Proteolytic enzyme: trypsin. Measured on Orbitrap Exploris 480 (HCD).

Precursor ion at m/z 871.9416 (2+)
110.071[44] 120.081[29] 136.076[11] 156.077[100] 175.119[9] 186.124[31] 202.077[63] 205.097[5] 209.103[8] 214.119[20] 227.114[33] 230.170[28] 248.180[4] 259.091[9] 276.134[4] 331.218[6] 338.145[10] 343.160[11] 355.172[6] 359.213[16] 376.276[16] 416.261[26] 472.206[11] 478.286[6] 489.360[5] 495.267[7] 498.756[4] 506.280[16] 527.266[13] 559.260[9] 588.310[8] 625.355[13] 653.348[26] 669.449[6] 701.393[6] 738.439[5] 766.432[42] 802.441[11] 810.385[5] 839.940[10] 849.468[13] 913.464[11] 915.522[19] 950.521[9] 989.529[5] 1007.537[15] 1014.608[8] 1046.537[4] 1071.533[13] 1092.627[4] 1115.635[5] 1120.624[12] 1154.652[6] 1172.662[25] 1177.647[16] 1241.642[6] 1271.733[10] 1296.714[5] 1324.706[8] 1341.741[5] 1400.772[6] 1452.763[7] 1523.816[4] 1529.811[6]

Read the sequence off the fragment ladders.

The precursor ion at m/z 871.9416 carries charge 2+, so its neutral mass is 1741.869 Da.

y series, C-terminal end first, starting from the mass of water plus a proton (19.018):
y1 156.077: +137.059 = H
y2 227.114: +71.037 = A
y3 355.172: +128.058 = Q
y5 559.260: +204.088 = a gap, perhaps F + G
From the last y ion to the intact peptide (MH+): 1183.62 = residues left unassigned

Stepping through the b ions from the N-terminus, beginning from a proton (1.007):
b1 359.213: +358.206 = E with the terminal +229.16
b2 506.280: +147.067 = F
b3 653.348: +147.068 = F
b4 766.432: +113.084 = L/I
b5 913.464: +147.032 = M(+15.99)
b7 1071.533: +158.069 = a gap, perhaps A + S, or G + T
b9 1241.642: +170.109 = a gap, perhaps A + V, or G + L/I

From b 1071.533, y 559.260 and the neutral mass: 113.09 = L/I
From b 1241.642, y 559.260 and the neutral mass: 57.02 = G
From b 1241.642, y 355.172 and the neutral mass: 147.07 = F

These steps get as far as [+229.1629]-EFFLM[+15.9949]{158.069}LGFQAH, leaving the gaps open. Leu and Ile weigh the same, so both are written L.

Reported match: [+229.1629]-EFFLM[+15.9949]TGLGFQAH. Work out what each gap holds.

TG weighs 158.069, for the gap of 158.069.
Calculated mass 1741.870 Da; observed 1741.869 Da.

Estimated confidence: 0.99
Assignments:
* 156.077 = y1
* 227.114 = y2
* 355.172 = y3
* 559.260 = y5
* 359.213 = b1
* 506.280 = b2
* 653.348 = b3
* 766.432 = b4
* 913.464 = b5
* 1071.533 = b7
* 1241.642 = b9
* 209.103 = y2-H2O
* 338.145 = y3-NH3
* 849.468 = b5-CH4SO
* 950.521 = b6-CH4SO
* 1007.537 = b7-CH4SO
* 1120.624 = b8-CH4SO
* 1177.647 = b9-CH4SO
* 1324.706 = b10-CH4SO
* 1452.763 = b11-CH4SO
* 1523.816 = b12-CH4SO
* 331.218 = a1
* 478.286 = a2
* 625.355 = a3
* 738.439 = a4
* 839.940 = p-CH4SO²⁺
* 205.097 = internal-GF
* 276.134 = internal-FQ
* 110.071 = imm(H)
* 120.081 = imm(F)
* 230.170 = tag ion